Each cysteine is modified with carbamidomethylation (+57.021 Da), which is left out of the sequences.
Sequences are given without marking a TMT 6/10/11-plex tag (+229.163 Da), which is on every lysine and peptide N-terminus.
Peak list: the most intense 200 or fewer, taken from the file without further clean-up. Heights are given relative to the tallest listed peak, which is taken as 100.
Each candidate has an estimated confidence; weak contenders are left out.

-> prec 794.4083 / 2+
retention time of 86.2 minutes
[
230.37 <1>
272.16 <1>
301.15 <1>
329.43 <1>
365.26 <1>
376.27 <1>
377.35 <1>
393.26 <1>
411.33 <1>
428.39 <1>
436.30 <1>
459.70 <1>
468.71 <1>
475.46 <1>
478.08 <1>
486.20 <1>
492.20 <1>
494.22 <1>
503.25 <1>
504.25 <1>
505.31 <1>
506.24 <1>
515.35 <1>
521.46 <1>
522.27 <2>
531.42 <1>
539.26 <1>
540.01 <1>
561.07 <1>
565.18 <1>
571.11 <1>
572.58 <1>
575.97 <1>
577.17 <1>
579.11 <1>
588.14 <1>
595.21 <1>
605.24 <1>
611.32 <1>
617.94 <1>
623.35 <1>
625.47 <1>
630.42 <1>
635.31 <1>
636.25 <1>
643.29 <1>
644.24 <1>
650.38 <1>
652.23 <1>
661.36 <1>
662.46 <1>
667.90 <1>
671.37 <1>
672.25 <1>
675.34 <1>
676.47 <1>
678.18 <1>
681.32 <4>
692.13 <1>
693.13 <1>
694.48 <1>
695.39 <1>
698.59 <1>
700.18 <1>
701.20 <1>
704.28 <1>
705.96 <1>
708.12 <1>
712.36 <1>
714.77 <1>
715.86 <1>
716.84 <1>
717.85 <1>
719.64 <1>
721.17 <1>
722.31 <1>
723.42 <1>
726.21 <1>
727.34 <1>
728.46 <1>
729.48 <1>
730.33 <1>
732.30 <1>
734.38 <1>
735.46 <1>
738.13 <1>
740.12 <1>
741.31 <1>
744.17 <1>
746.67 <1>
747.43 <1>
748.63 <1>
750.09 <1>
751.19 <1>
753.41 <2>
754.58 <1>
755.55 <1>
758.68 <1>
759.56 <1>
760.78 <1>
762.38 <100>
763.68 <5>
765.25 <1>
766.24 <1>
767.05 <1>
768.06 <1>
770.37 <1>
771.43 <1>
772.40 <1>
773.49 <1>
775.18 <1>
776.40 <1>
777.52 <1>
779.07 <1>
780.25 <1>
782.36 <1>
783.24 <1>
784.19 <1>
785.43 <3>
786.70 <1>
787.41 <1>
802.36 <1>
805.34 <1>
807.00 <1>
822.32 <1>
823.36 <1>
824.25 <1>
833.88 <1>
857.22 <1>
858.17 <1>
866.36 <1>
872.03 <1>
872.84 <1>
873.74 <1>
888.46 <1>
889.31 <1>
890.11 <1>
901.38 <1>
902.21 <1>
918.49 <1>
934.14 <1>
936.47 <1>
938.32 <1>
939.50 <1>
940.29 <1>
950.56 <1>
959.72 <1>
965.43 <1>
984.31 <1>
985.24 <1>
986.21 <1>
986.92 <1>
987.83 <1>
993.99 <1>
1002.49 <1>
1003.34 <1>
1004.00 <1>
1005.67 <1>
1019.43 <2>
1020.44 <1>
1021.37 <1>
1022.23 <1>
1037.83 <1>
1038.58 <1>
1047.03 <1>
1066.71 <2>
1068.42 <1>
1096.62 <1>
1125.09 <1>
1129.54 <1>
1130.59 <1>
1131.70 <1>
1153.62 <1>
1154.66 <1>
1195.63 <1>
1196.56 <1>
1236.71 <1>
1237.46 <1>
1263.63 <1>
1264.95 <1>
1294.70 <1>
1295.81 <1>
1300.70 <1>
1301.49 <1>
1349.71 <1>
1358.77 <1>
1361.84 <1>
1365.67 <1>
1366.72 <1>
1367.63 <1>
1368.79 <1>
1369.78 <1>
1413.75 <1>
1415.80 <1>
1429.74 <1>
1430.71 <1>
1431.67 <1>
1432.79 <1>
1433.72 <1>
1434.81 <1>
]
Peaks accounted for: b2 +YE (522.27) | parent-H2O++ (785.43)
Peptide: YETVTLCGM(ox)IR - 0.60

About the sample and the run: Source species: Paratrimastix pyriformis. The sample: material: cells; tmt channels: differential centrifugation subcellular fractions (LOPIT). Enzyme used for proteolysis: trypsin. The fragmentation method was CID, and the measurements were made on Orbitrap Fusion. Fragments were measured at unit resolution, so match them within 0.5 m/z.